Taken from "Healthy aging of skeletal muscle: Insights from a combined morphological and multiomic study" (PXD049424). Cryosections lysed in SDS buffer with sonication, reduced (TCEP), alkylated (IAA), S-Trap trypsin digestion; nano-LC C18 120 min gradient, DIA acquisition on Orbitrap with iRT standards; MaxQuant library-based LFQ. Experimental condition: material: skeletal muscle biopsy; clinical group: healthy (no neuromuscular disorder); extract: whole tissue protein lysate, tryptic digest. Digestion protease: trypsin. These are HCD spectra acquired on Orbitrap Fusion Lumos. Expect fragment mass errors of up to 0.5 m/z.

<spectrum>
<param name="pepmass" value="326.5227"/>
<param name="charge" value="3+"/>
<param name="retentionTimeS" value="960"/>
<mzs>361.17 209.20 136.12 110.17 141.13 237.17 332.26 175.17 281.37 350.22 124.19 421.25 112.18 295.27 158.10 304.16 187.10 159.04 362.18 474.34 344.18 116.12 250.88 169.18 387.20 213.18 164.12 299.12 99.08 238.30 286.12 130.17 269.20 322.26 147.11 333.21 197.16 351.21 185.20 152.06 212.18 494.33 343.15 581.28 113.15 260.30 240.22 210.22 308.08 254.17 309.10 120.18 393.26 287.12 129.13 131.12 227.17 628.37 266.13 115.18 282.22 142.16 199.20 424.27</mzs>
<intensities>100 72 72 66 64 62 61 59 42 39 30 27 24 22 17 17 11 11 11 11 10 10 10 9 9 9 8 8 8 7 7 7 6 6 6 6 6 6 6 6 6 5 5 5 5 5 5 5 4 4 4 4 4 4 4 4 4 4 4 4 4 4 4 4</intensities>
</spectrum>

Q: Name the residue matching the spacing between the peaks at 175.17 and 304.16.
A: The distance between the peaks is 128.99, which fits the residue mass of glutamate (E), 129.04.

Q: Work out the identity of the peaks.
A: 175.17 y1 +R; 304.16 y2 +E; 361.17 y3 +G; 474.34 y4 +L; 628.37 y6 +AT[-18.0106]; 237.17 b2 +HV; 350.22 b3 +L; 421.25 b4 +A; 158.10 y1-NH3; 286.12 y2-H2O; 343.15 y3-H2O; 344.18 y3-NH3; 209.20 a2; 322.26 a3; 110.17 imm. H; 351.21 b3+i; 362.18 y3+i

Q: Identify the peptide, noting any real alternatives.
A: HVLAT[-18.0106]LGER (strong, 90%)